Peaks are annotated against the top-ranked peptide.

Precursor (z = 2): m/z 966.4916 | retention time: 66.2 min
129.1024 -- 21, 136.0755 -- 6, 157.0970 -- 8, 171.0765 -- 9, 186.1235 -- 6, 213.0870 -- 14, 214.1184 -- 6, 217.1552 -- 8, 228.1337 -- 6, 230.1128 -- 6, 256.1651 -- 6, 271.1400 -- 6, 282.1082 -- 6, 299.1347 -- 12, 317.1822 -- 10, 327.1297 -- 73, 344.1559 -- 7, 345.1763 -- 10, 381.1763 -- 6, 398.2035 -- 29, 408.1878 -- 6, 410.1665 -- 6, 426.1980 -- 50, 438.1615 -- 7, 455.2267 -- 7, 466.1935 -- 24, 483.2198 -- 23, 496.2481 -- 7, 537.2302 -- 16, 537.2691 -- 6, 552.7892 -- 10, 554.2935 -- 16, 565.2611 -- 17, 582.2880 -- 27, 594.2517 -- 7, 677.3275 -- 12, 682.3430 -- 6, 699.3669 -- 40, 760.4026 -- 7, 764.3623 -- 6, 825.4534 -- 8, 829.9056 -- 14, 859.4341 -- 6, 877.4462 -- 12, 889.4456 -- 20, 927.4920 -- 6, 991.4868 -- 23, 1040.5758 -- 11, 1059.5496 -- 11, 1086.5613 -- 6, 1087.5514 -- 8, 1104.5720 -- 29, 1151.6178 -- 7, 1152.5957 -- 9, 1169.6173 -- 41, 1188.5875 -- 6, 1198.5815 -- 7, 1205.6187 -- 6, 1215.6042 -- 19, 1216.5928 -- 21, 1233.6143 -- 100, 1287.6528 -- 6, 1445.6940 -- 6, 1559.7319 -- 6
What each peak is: y2 217.1552 | y7 699.3669 | b4 345.1763 | b7 677.3275 | b8 764.3623 | b9 877.4462 | b10 991.4868 | b10++ 496.2481 | b11 1104.5720 | b11++ 552.7892 | b12 1233.6143 | b14 1445.6940 | b15 1559.7319 | b16++ 829.9056 | y3-H2O 256.1651 | y7-NH3 682.3430 | b9-H2O 859.4341 | b10-CH4SO 927.4920 | b11-CH4SO 1040.5758 | b11-H2O 1086.5613 | b11-NH3 1087.5514 | b12-CH4SO 1169.6173 | b12-H2O 1215.6042 | b12-NH3 1216.5928 | a4 317.1822 | a12 1205.6187 | internal-NVG 271.1400 | internal-PDN 327.1297 | internal-PDNV 426.1980 | internal-PDNVG 483.2198 | internal-PDNVGV 582.2880
Best match: SSGLKGM[+15.9949]SLNLEPDNVGVV
ID confidence: confident
Modified residues: oxidation on M7
Chemical formula: C81H138N22O30S
Calculated mass: 1930.9670 Da
Precursor mass error: +0.9 ppm
Backbone bonds with an ion: 11 of 18
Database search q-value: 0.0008
From protein: ATP synthase F(1) complex subunit alpha, mitochondrial (ATP5F1A, P25705)
Residues: 99-117
Species: Homo sapiens
Measured neutral mass: 1930.969 Da
Order not fixed by the main ion series: S1-L4, K5-M7, P13-D14

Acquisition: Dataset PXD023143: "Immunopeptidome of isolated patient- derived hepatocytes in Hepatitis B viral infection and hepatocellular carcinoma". Species sampled: Homo sapiens. The sample: extract: HLA-I bound peptides (immunoprecipitation). No digest: the peptides were measured without adding a protease. Instrument: Orbitrap Fusion Lumos, HCD.